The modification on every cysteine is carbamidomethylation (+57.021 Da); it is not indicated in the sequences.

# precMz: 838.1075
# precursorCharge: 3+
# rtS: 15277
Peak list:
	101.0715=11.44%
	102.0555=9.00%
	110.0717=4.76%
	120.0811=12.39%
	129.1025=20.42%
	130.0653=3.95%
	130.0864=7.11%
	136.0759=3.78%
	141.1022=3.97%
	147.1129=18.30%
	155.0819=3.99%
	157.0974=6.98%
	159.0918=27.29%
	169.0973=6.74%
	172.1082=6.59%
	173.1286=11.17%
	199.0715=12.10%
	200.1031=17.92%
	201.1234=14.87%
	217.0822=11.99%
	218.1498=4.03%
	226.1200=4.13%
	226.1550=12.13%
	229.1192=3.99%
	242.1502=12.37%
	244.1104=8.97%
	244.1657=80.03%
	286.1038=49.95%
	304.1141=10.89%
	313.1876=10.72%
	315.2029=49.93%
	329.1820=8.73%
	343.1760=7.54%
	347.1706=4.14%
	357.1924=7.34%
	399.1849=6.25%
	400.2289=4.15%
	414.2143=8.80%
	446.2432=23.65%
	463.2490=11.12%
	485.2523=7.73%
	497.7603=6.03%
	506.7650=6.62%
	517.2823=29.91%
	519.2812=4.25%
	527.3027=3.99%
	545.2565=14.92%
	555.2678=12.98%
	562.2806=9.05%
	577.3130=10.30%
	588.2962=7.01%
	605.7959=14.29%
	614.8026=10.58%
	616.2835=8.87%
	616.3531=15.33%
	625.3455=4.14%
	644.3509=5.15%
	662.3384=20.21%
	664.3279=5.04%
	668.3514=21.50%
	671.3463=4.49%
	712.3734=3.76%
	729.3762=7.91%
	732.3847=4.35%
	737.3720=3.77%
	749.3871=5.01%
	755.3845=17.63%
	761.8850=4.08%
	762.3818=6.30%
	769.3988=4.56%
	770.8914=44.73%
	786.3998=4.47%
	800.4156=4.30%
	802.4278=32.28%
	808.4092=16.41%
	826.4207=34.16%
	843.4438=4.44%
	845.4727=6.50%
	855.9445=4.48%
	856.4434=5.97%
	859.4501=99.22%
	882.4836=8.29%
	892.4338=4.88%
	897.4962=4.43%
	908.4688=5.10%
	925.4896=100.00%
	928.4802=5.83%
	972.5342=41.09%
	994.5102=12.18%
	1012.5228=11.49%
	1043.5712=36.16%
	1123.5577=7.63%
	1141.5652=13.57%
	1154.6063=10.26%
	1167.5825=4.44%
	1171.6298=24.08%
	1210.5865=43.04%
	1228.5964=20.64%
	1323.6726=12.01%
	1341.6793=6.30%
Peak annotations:
m/z 147.1129: y1 +K
m/z 244.1657: y2 +P
m/z 315.2029: y3 +A
m/z 446.2432: y4 +M
m/z 517.2823: y5 +A
m/z 616.3531: y6 +V
m/z 802.4278: y7 +W
m/z 859.4501: y8 +G
m/z 972.5342: y9 +L
m/z 1043.5712: y10 +A
m/z 1171.6298: y11 +Q
m/z 157.0974: b1 +(carb)-L
m/z 555.2678: b4 +FNH
m/z 668.3514: b5 +L
m/z 755.3845: b6 +S
m/z 826.4207: b7 +A
m/z 925.4896: b8 +V
m/z 463.2490: b8++
m/z 1012.5228: b9 +S
m/z 506.7650: b9++
m/z 1141.5652: b10 +E
m/z 1228.5964: b11 +S
m/z 614.8026: b11++
m/z 1341.6793: b12 +I
m/z 671.3463: b12++
m/z 770.8914: b14++ +QA
m/z 855.9445: b16++ +LG
m/z 130.0864: y1-NH3
m/z 226.1550: y2-H2O
m/z 1154.6063: y11-NH3
m/z 737.3720: b6-H2O
m/z 808.4092: b7-H2O
m/z 908.4688: b8-NH3
m/z 994.5102: b9-H2O
m/z 497.7603: b9-H2O++
m/z 1123.5577: b10-H2O
m/z 562.2806: b10-H2O++
m/z 1210.5865: b11-H2O
m/z 605.7959: b11-H2O++
m/z 1323.6726: b12-H2O
m/z 662.3384: b12-H2O++
m/z 761.8850: b14-H2O++
m/z 762.3818: b14-NH3++
m/z 129.1025: a1
m/z 897.4962: a8
m/z 141.1022: AP-CO internal
m/z 169.0973: AP internal
m/z 172.1082: QA-CO internal
m/z 173.1286: LS-CO internal
m/z 199.0715: SE-H2O internal
m/z 200.1031: QA internal
m/z 201.1234: LS internal
m/z 217.0822: SE internal
m/z 242.1502: IQ internal
m/z 244.1104: GW internal
m/z 286.1038: SES-H2O internal
m/z 304.1141: SES internal
m/z 313.1876: IQA internal
m/z 329.1820: SIQ internal
m/z 343.1760: GWV internal
m/z 357.1924: LGW internal
m/z 414.2143: GWVA internal
m/z 101.0715: Q immonium
m/z 102.0555: E immonium
m/z 110.0717: H immonium
m/z 120.0811: F immonium
m/z 159.0918: W immonium
m/z 856.4434: b16++ iso1
Suggested sequence: (carb)-LFNHLSAVSESIQALGWVAMAPK
Match probability: 99%
Not ruled out: -
Modifications: carbamylation on the N-terminus
Chemical formula: C114H178N30O32S
Theoretical neutral mass: 2511.2944 Da
Mass error: +2.5 ppm
Cleavages seen: 20 of 22
Source protein: Adenylyl cyclase-associated protein 1 (CAP1, Q01518)
Position in protein: 127-149
Protein's organism: Homo sapiens

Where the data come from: Sample from Homo sapiens. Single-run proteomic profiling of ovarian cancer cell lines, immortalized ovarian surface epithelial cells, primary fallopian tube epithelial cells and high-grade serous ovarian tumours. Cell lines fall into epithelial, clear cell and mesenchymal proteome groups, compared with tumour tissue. Experimental condition: material: cell line; strain: SNU119. Peptides were produced with trypsin as the protease. Fragmentation method: HCD.